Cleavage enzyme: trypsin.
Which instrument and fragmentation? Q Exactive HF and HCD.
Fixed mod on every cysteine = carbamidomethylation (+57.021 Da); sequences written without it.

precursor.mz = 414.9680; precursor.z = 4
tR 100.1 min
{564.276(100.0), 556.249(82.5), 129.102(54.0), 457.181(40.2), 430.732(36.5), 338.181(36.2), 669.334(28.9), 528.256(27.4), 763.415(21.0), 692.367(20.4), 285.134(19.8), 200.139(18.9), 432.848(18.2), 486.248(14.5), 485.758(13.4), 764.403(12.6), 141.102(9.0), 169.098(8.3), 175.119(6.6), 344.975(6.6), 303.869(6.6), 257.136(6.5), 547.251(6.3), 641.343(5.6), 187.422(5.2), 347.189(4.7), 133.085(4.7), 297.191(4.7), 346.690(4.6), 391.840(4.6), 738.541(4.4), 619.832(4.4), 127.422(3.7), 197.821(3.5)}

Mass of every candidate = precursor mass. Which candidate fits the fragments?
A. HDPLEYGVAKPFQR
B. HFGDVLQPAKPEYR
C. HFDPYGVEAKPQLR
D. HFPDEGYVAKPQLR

Choice B (HFGDVLQPAKPEYR). Count the b and y ions that match: 1 for A, 11 for B, 2 for C and 2 for D.

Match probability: 99%
Assigned peaks:
ion	m/z
internal PA-CO	141.102
internal PA	169.098
y1	175.119
internal AK	200.139
a2	257.136
b2	285.134
internal PAK	297.191
y2	338.181
y5²⁺	346.690
y7²⁺	430.732
b4	457.181
y8-H2O²⁺	485.758
y8-NH3²⁺	486.248
a5	528.256
y4-NH3	547.251
b5	556.249
y4	564.276
a6	641.343
b6	669.334
y5	692.367
y6	763.415